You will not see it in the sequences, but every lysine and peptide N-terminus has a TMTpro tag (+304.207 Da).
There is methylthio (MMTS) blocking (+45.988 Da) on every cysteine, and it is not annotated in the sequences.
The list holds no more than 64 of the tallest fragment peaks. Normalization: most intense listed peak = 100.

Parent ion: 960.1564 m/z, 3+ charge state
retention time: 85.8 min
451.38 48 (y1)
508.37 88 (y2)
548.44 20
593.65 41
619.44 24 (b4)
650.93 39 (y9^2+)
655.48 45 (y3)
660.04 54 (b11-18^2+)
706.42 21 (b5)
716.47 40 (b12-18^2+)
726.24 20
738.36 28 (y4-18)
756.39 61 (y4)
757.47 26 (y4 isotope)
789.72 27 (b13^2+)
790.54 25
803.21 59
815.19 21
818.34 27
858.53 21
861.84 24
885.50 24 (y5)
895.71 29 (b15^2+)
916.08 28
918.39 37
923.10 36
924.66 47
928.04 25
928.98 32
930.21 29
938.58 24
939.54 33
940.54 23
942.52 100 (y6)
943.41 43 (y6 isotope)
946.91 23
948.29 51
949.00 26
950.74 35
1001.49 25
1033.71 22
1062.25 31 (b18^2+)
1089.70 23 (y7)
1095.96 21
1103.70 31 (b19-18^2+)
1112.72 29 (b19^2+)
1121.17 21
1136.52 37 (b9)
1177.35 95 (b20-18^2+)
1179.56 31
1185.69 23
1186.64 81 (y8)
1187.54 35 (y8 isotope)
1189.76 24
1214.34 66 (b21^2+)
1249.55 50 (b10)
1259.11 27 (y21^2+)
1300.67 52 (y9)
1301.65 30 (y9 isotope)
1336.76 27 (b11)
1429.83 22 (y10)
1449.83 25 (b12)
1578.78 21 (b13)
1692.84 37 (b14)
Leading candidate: GTGVSEDGELSIENPFGETFGK (confidence 0.99)
Modified residues: only the fixed ones | Elemental formula: C114[13C]14H198N26[15N]4O44 | Theoretical neutral mass: 2877.4529 Da | Precursor error: -1.9 ppm | Bond coverage: 16 of 21 | Taxon: Homo sapiens | Measured neutral mass: 2877.447 Da | Order not fixed by the main ion series: T2-V4, E6-E9

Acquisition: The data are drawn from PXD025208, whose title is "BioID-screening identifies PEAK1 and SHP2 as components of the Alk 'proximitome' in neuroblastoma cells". The biological source of the sample is Homo sapiens. Sample details: strain: neuroblastoma cell line expressing inducible ALK-BirA*; material: cells; extract: streptavidin pull-down of biotinylated proteins. Enzyme: trypsin. Spectra were recorded on Orbitrap Fusion Lumos using CID fragmentation. MS2 resolution: low (0.5 m/z tolerance).